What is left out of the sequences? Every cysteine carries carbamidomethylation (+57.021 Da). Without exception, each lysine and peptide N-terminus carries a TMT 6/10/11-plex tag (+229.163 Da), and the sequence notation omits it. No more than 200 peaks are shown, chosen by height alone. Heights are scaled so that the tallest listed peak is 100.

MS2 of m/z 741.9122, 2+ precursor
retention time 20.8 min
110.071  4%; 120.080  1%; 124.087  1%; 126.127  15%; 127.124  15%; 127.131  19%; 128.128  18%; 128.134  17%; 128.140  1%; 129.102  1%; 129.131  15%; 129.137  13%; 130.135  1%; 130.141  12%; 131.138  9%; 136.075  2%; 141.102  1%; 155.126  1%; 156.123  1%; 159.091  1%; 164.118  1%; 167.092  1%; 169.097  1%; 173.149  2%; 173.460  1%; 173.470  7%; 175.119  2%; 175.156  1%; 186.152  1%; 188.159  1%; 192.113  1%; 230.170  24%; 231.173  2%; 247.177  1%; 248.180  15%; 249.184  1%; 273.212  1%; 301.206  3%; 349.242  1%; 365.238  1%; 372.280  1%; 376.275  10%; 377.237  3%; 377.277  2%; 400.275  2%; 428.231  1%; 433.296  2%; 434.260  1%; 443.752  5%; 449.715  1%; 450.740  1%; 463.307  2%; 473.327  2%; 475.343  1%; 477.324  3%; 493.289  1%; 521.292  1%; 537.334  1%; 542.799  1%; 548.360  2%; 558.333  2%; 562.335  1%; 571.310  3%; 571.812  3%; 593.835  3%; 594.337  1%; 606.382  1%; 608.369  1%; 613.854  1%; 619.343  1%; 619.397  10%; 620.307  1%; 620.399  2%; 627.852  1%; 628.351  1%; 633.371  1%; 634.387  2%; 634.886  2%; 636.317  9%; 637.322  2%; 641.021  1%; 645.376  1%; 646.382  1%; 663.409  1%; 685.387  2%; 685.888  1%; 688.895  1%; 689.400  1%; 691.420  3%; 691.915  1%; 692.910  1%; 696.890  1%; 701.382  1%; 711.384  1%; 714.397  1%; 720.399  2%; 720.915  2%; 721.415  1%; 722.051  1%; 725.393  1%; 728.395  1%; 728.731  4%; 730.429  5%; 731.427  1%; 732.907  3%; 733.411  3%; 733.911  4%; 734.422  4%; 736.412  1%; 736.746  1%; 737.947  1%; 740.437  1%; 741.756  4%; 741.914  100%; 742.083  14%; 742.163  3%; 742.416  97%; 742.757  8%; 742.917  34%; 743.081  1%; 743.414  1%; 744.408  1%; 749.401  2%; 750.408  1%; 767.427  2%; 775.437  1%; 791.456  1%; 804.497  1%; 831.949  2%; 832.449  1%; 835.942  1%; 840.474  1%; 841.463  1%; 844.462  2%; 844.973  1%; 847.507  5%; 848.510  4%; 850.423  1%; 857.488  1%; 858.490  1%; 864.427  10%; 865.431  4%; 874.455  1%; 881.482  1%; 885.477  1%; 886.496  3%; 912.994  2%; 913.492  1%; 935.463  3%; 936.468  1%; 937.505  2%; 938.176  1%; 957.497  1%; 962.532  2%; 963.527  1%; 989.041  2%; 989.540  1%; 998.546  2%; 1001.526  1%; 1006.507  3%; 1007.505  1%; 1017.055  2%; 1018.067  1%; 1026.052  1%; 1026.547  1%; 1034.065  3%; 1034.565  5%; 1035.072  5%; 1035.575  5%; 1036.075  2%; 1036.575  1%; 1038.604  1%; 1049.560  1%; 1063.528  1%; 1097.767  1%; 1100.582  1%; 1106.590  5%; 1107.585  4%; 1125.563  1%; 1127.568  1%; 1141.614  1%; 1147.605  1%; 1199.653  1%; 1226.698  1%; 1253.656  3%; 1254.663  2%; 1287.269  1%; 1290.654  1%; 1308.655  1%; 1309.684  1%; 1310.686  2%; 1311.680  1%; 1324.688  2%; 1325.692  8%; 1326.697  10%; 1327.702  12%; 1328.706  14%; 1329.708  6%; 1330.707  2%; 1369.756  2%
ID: FGSDLDAATK
Confidence: 0.99
PTMs: only the fixed ones
Formula: C60[13C]8H109N13[15N]2O21
Share of listed intensity explained: 62%
Bond coverage: 9 of 9
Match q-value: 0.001
Protein match: ATP synthase subunit alpha (CTHT_0073120, G0SHR7)
Protein positions: 447-456
Neutral mass: 1481.810 Da
Termini: one end was not made by the enzyme
Order not fixed by the main ion series: none
What each peak is: y1 (376.28), y2 (477.32), y3 (548.36), y4 (619.40), y5 (734.42), y6 (847.51), y7 (962.53), y8 (1049.56), y9 (1106.59), b1 (377.24), b2 (434.26), b3 (521.29), b4 (636.32), b5 (749.40), b6 (864.43), b7 (935.46), b8 (1006.51), a1 (349.24), precursor-H2O^2+ (732.91), precursor^2+ (741.91), immonium F (120.08), intact tag (230.17), reporter ion (126.13), reporter ion (127.12), reporter ion (127.13), reporter ion (128.13), reporter ion (128.13), reporter ion (128.14), reporter ion (129.13), reporter ion (129.14), reporter ion (130.14), reporter ion (130.14), reporter ion (131.14), intact tag iso1 (231.17), y1 iso1 (377.28), y4 iso1 (620.40), b4 iso1 (637.32), precursor-H2O^2+ iso1 (733.41), precursor-H2O^2+ iso2 (733.91), precursor^2+ iso1 (742.42), precursor^2+ iso2 (742.92), precursor^2+ iso3 (743.41), b5 iso1 (750.41), y6 iso1 (848.51), b6 iso1 (865.43), b7 iso1 (936.47), b8 iso1 (1007.51), y9 iso1 (1107.59)

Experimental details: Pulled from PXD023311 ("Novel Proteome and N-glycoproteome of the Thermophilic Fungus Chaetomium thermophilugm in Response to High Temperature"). The biological material was derived from Thermochaetoides thermophila. Sample details: strain: CGMCC 3.17990; material: mycelium; medium: CCM medium; time: 3 days growth; temperature: 30, 50 and 55 °C mixed in one TMT set; fraction: 15. Protease: trypsin. Fragmentation by HCD; spectra measured on Q Exactive Plus.